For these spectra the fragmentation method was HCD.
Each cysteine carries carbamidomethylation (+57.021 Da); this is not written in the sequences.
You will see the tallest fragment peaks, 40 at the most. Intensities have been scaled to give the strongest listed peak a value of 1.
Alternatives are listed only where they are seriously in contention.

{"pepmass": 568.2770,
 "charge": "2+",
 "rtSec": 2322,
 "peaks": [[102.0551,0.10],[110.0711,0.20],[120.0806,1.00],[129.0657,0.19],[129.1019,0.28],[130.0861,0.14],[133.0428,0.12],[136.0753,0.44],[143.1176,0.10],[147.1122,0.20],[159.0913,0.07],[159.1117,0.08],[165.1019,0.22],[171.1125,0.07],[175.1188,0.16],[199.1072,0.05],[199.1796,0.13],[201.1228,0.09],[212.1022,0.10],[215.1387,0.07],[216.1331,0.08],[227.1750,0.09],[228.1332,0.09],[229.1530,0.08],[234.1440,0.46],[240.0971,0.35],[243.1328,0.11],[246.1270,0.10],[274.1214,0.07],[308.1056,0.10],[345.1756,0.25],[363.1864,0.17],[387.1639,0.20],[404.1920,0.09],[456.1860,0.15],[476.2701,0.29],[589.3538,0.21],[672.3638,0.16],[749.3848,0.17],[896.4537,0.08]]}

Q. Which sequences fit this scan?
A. (-17.03)-QQFCILESK [0.99]

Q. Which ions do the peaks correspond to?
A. 102.0551 (Imm-E), 120.0806 (Imm-F), 129.1019 (y1-H2O+), 130.0861 (y1-NH3+), 133.0428 (Imm-C(cam)), 147.1122 (y1+), 199.1796 (internal IL-CO), 212.1022 (a2+), 215.1387 (internal LE-CO), 216.1331 (y2-H2O+), 227.1750 (internal IL), 234.1440 (y2+), 240.0971 (b2+), 243.1328 (internal LE), 246.1270 (internal CI-CO), 274.1214 (internal CI), 308.1056 (internal FC), 345.1756 (y3-H2O+), 363.1864 (y3+), 387.1639 (b3+), 476.2701 (y4+), 589.3538 (y5+), 749.3848 (y6+), 896.4537 (y7+)

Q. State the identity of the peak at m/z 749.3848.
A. The peak at m/z 749.3848 comes from y6+, that is, the last 6 residues (CILESK), charge 1+.